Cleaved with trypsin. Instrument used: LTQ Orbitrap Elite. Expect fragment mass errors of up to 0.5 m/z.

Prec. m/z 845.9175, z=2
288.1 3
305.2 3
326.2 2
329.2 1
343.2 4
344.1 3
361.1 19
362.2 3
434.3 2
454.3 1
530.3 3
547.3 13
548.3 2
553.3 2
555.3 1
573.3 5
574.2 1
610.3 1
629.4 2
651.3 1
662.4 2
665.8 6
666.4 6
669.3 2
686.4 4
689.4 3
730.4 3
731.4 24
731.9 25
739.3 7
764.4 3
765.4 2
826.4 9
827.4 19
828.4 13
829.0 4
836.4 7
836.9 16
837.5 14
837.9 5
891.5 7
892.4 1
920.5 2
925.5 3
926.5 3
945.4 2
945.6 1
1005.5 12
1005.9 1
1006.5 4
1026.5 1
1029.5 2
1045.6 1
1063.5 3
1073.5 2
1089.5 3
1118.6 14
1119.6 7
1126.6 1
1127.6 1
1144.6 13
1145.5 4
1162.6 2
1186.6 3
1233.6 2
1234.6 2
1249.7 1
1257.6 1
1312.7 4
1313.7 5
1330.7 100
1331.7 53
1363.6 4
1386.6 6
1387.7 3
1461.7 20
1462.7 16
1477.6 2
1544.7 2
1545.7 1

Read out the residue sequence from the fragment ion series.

A precursor at m/z 845.9175 with charge 2+ means a neutral mass of 1689.820 Da.

The y ladder begins at 19.018 (water plus a proton) and is read from the C-terminus:
y ion 305.2: +286.2 = an unread stretch
y ion 434.3: +129.1 = E
y ion 547.3: +113.0 = L/I
y ion 662.4: +115.1 = D
y ion 891.5: +229.1 = perhaps D + N, or K/Q + T (order unknown)
y ion 1005.5: +114.0 = N
y ion 1118.6: +113.1 = L/I
y ion 1233.6: +115.0 = D
y ion 1330.7: +97.1 = P
y ion 1461.7: +131.0 = M
From the last y ion to the intact peptide (MH+): 229.1 = perhaps D + N, or K/Q + T (order unknown)

Starting from a proton (1.007), the b series reads from the N-terminus:
b ion 361.1: +360.1 = an unread stretch
b ion 573.3: +212.2 = perhaps D + P, or L/I + V (order unknown)
b ion 686.4: +113.1 = L/I
b ion 1029.5: +343.1 = an unread stretch
b ion 1144.6: +115.1 = D
b ion 1257.6: +113.0 = L/I
b ion 1386.6: +129.0 = E
b ion 1544.7: +158.1 = perhaps A + S, or G + T (order unknown)
MH+ minus water minus the last b ion: 128.1 = K/Q

Combined: <229.1>MPDLN<229.1>DLE<158.1>(K/Q). These steps give only the mass of each gap. L is written for L/I.

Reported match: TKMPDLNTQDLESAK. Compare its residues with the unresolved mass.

229.1 Da is TK, whose residues add up to 229.143.
229.1 Da is TQ, whose residues add up to 229.106.
158.1 Da is SA, whose residues add up to 158.069.
The whole peptide comes to 1689.824 Da, against 1689.820 measured.

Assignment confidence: 99%
Peaks accounted for:
305.2,y3
343.2,b3-H2O
361.1,b3
362.2,b3 M+1
434.3,y4
530.3,y5-NH3
547.3,y5
548.3,y5 M+1
555.3,b5-H2O
573.3,b5
574.2,b5 M+1
662.4,y6
665.8,y12 2+
669.3,b6-NH3
686.4,b6
731.4,y13 2+
836.9,p-H2O 2+
891.5,y8
892.4,y8 M+1
1005.5,y9
1029.5,b9
1118.6,y10
1119.6,y10 M+1
1144.6,b10
1145.5,b10 M+1
1233.6,y11
1234.6,y11 M+1
1257.6,b11
1312.7,y12-H2O
1313.7,y12-NH3
1330.7,y12
1331.7,y12 M+1
1386.6,b12
1387.7,b12 M+1
1461.7,y13
1462.7,y13 M+1
1544.7,b14
1545.7,b14 M+1